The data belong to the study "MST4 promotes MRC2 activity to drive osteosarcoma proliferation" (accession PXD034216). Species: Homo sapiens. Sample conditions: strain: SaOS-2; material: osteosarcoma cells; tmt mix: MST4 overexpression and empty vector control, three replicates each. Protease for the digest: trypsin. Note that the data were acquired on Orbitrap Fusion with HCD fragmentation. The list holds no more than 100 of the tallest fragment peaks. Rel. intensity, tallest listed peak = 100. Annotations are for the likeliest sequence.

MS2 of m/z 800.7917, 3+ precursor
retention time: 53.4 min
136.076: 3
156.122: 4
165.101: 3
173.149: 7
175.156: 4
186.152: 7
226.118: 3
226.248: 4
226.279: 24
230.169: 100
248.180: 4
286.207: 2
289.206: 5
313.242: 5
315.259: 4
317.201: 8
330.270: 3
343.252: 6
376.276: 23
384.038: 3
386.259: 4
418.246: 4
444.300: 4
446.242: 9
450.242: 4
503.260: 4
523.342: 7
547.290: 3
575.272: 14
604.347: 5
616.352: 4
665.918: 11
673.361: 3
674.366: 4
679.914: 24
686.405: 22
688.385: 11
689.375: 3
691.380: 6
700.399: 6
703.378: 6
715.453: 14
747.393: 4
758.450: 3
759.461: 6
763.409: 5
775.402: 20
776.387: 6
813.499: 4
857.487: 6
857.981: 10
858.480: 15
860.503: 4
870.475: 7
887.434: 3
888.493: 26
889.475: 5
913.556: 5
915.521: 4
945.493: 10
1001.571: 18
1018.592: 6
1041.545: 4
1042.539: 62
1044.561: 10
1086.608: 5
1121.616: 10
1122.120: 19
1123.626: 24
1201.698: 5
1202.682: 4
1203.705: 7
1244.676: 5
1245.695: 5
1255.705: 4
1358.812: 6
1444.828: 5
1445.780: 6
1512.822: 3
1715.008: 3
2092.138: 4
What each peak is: 136.076 imm Y; 230.169 whole tag; 289.206 a1; 317.201 b1; 376.276 y1; 418.246 a2; 446.242 b2; 523.342 y2; 547.290 a3; 679.914 b8^2; 686.405 y3; 700.399 y8^2; 775.402 b5; 813.499 y10^2; 857.981 b12^2; 858.480 b12^2 isotope; 870.475 b6-H2O; 888.493 b6; 913.556 y12^2; 945.493 y6; 1001.571 b7; 1042.539 y7; 1358.812 b8
Putative peptide: [TMT6plex]-SEELSLLK[TMT6plex]PSGDYFK[TMT6plex] (99%)
Formula: C102[13C]12H181N20[15N]3O32
Calculated monoisotopic mass: 2399.3557 Da
Mass error: -1.0 ppm
Share of listed intensity explained: 53%
Source protein: Fermitin family homolog 1 (FERMT1, Q9BQL6)
Protein positions: 133-147
Organism: Homo sapiens
Order not shown by the fragments: L4-S5, S10-D12